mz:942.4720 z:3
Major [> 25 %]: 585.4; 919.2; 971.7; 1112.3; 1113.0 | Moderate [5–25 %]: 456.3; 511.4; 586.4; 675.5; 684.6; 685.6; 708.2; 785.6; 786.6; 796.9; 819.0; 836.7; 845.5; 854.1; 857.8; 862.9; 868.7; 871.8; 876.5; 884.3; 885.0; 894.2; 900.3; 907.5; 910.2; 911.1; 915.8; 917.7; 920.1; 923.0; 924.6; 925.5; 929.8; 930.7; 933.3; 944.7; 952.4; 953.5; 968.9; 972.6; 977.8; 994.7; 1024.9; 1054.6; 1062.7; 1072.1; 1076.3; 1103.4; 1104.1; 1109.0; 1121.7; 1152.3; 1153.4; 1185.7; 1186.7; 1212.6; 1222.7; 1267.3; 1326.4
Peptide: [Formyl]-VFQSNANYAENFIQSIVSTVEPALR (40%)
Fragment matches: 456.3 is y4; 585.4 is y5; 675.5 is b6; 684.6 is y6; 685.6 is y6 isotope; 785.6 is y7; 819.0 is b14-H2O++; 871.8 is b15++; 919.2 is b16-H2O++; 952.4 is b8; 953.5 is b8 isotope; 971.7 is y9; 972.6 is y9 isotope; 977.8 is b17++; 1062.7 is b19-H2O++; 1076.3 is y19++; 1185.7 is b21++; 1326.4 is b24++

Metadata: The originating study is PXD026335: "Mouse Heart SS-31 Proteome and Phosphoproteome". Sample species: Mus musculus. Recorded for this sample: material: heart; extract: phosphopeptide enrichment (Fe-IMAC); method: LTQ Orbitrap Velos, CID ion trap MS/MS. Peptides were produced with trypsin as the protease. The experiment used CID for fragmentation. Fragments were measured at unit resolution, so match them within 0.5 m/z.